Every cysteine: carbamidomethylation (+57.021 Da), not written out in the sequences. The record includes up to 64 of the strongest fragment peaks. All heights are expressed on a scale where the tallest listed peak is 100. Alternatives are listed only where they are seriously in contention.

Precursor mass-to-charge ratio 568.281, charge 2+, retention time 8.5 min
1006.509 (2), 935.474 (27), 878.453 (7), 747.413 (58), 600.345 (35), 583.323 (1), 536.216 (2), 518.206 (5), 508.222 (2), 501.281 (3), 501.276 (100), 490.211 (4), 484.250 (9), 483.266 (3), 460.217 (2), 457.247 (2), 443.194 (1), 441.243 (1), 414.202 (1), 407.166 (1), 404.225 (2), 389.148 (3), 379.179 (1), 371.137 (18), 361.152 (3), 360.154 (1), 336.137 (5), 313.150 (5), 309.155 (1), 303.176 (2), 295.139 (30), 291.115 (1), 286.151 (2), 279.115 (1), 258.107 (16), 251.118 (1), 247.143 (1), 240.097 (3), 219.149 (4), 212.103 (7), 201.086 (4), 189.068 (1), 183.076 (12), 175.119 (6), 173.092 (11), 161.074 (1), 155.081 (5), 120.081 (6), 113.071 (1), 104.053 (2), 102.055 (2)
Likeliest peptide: EAGMFVPTQR (99%)
Mods: none; Share of listed intensity explained: 83%; Bond coverage: 9 of 9; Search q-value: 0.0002; Observed mass: 1134.547 Da
Interpreted peaks:
501.276 → y4
747.413 → y6
600.345 → y5
935.474 → y8
371.137 → b4-H2O
258.107 → b3
183.076 → b2-H2O
173.092 → a2
484.250 → y4-NH3
878.453 → y7
120.081 → immonium F
175.119 → y1
518.206 → b5-H2O
336.137 → int. GMF
201.086 → b2
219.149 → int. FV-CO
483.266 → y4-H2O
240.097 → b3-H2O
389.148 → b4
361.152 → a4
404.225 → y3
104.053 → immonium M
536.216 → b5
1006.509 → y9
286.151 → y2-NH3
303.176 → y2
508.222 → a5
102.055 → a1
279.115 → int. MF
189.068 → int. GM
583.323 → y5-NH3
247.143 → int. FV
161.074 → int. GM-CO

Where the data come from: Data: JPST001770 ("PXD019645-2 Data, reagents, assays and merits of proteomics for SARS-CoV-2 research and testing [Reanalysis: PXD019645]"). The protein sample was treated with trypsin for digestion. Note that the instrument was Orbitrap Fusion Lumos.